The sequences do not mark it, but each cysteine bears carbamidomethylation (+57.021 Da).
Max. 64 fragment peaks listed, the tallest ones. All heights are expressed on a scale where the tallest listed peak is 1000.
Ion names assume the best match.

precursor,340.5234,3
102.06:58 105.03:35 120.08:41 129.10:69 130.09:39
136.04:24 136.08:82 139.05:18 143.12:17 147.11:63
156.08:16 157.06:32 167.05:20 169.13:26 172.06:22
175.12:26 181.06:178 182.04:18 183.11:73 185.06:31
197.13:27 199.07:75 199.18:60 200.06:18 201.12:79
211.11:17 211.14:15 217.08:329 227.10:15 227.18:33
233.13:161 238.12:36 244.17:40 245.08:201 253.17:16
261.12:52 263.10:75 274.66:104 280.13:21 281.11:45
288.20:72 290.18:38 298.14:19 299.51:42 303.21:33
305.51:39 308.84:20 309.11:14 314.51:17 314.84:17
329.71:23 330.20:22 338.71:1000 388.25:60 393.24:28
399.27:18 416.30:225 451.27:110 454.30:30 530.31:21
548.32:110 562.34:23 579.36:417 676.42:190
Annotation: 147.11 y1 +K | 303.21 y2 +R | 416.30 y3 +L | 579.36 y4 +Y | 290.18 y4^2 | 676.42 y5 +P | 338.71 y5^2 | 388.25 y6^2 +V | 245.08 b2 +DE | 129.10 y1-18 | 130.09 y1-17 | 399.27 y3-17 | 562.34 y4-17 | 330.20 y5-17^2 | 217.08 a2 | 169.13 int. VP-28 | 197.13 int. VP | 233.13 int. PY-28 | 261.12 int. PY | 530.31 int. PYLR | 102.06 immonium E | 136.08 immonium Y
Interpretation: DEVPYLRK - almost certain
Mods: none
Intensity explained: 64%
Source protein: Cytosol aminopeptidase (LAP3, P28838)
Position in protein: 490-497
Taxon: Homo sapiens
Order taken from the database: D1-E2

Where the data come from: Taxonomy: Homo sapiens. The sample: material: colorectal tissue, microdissected cells (FFPE); clinical group: normal mucosa. Digestion was done with trypsin. Fragmentation type: HCD.